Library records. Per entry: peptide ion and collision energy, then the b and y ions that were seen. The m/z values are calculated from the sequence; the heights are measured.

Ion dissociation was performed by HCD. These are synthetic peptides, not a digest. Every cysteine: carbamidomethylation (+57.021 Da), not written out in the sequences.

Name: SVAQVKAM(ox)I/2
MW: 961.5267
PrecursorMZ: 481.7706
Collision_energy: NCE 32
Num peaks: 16
132.102 7 y1+
187.108 100 b2+
258.145 13 b3+
279.137 11 y2+
350.174 12 y3+
353.202 3 y6++
386.203 6 b4+
388.720 2 y7++
478.269 49 y4+
485.272 2 b5+
577.338 75 y5+
613.367 1 b6+
684.404 5 b7+
705.396 19 y6+
776.433 83 y7+
831.439 3 b8+

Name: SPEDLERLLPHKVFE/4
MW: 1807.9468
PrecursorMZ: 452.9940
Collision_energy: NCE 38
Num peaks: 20
148.060 100 y1+
185.092 22 b2+
295.129 58 y2+
330.179 8 y5++
378.706 26 y6++
394.197 3 y3+
414.198 7 b7++
429.162 5 b4+
435.248 4 y7++
499.280 3 y12+++
522.292 36 y4+
542.295 3 y13+++
569.840 3 y9++
574.646 4 y14+++
659.351 22 y5+
748.417 3 y12++
756.404 52 y6+
812.938 3 y13++
869.488 46 y7+
940.473 3 b8+

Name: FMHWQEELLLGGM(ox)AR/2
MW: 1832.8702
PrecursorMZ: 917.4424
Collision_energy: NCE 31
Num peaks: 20
175.119 7 y1+
246.156 2 y2+
416.175 100 b3+
450.213 2 y4+
507.234 18 y5+
602.254 17 b4+
620.318 13 y6+
730.313 12 b5+
733.403 14 y7+
778.388 37 y13++
846.487 8 y8+
859.356 7 b6+
975.529 12 y9+
988.398 10 b7+
1101.482 9 b8+
1104.572 18 y10+
1214.566 9 b9+
1232.630 26 y11+
1327.650 3 b10+
1418.710 19 y12+

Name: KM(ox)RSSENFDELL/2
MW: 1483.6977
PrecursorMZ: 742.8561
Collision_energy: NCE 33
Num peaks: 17
132.102 13 y1+
245.186 27 y2+
368.176 2 b6++
374.229 1 y3+
425.198 11 b7++
432.239 3 b3+
498.732 12 b8++
556.245 100 b9++
606.303 1 b5+
620.767 73 b10++
677.309 17 b11++
735.345 6 b6+
849.388 10 b7+
996.457 3 b8+
1111.484 8 b9+
1209.575 2 y10+
1240.526 13 b10+

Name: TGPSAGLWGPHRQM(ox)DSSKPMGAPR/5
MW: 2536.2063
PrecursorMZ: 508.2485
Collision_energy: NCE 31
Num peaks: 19
159.076 50 b2+
175.119 9 y1+
256.129 5 b3+
272.172 10 y2+
314.665 47 y6++
400.230 31 y4+
465.745 11 y9++
492.906 6 y13+++
531.262 20 b11++
531.271 20 y5+
538.593 8 y14+++
570.944 42 y15+++
589.951 100 y16+++
628.324 56 y6+
651.977 69 y17+++
708.679 30 y19+++
732.358 23 y20+++
761.369 26 y21+++
884.422 12 y16++